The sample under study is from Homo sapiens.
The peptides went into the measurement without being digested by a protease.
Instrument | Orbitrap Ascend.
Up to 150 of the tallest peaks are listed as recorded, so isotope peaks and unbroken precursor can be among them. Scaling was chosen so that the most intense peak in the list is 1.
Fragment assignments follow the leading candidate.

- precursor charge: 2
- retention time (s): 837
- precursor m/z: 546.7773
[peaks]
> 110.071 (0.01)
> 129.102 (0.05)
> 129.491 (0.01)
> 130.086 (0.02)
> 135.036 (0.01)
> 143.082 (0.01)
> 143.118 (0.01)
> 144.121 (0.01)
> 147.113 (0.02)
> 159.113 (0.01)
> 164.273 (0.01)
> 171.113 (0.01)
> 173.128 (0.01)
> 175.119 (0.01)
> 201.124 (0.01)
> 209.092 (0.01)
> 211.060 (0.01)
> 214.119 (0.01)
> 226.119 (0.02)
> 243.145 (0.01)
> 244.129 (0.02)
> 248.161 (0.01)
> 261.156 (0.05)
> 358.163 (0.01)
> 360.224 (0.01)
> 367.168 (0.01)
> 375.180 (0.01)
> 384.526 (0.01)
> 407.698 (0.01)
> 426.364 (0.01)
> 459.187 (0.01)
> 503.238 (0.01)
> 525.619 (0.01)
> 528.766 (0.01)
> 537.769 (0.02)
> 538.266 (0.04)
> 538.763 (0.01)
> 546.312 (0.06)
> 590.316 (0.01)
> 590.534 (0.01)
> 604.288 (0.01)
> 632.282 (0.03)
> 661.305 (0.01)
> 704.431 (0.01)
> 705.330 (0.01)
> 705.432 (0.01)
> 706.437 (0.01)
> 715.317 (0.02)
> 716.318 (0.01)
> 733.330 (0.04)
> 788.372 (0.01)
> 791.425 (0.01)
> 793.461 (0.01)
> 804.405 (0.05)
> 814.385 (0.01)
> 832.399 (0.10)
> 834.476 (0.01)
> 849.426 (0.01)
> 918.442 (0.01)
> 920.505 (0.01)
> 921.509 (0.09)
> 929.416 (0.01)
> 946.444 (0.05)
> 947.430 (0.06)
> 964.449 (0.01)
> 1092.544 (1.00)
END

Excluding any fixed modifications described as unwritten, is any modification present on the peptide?
No modification to report.

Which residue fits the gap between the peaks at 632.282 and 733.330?
A residue mass of 101.048, that of threonine (T), matches the observed gap of 101.048.

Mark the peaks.
147.11 -> y1; 261.16 -> y2; 360.22 -> y3; 590.32 -> y5; 375.18 -> b3; 503.24 -> b4; 632.28 -> b5; 733.33 -> b6; 367.17 -> b6^2+; 832.40 -> b7; 946.44 -> b8; 129.10 -> y1-H2O; 130.09 -> y1-NH3; 243.15 -> y2-H2O; 244.13 -> y2-NH3; 918.44 -> y8-H2O; 715.32 -> b6-H2O; 358.16 -> b6-H2O^2+; 814.39 -> b7-H2O; 407.70 -> b7-H2O^2+; 929.42 -> b8-NH3; 604.29 -> a5; 705.33 -> a6; 804.41 -> a7; 537.77 -> precursor-H2O^2+; 538.27 -> precursor-NH3^2+; 1092.54 -> precursor; 538.76 -> precursor-NH3^2+ isotope; 716.32 -> b6-H2O isotope

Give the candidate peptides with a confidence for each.
RSMQETVNK
Est. probability: 0.99

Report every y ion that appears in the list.
y1, y2, y3 and y5.

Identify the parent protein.
CAP-Gly domain-containing linker protein 1 (CLIP1, P30622), residues 872 to 880.